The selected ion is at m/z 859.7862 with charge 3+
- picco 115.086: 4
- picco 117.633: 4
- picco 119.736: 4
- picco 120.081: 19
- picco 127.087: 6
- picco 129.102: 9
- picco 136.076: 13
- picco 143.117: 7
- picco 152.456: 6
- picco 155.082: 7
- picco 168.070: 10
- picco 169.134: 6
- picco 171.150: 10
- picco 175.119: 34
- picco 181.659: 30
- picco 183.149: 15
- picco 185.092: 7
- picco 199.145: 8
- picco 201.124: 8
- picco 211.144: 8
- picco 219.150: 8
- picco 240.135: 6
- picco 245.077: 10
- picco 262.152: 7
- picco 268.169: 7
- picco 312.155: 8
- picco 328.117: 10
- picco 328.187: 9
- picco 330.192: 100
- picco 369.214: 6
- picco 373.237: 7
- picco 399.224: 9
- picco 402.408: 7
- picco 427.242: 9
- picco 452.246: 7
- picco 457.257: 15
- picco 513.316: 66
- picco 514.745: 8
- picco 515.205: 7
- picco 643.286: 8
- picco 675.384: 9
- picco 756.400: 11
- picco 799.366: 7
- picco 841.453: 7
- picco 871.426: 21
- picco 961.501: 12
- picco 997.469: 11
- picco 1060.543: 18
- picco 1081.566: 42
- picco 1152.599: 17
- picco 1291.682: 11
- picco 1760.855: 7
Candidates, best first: {"VVEAVDEPSAITTLAPIDGADPAAVR": "90%"}
Modified residues: none | Calculated mass: 2576.3334 Da | Precursor mass error: +1.3 ppm | Bond coverage: 9 of 25 | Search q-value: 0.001 | Species: Mycobacterium tuberculosis
Matched peaks:
y5+ 513.316
y11+ 1081.566
y1+ 175.119
y9+ 871.426
y12+ 1152.599
y8+ 756.400
a2+ 171.150
b4+ 399.224
b3+ 328.187
b2+ 199.145
internal-PSAI 369.214
internal-PAA 240.135

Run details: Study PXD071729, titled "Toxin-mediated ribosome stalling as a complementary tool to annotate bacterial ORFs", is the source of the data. Sample species: Mycobacterium tuberculosis H37Rv. The protease used was trypsin. Measurements were performed with Orbitrap Eclipse as the instrument.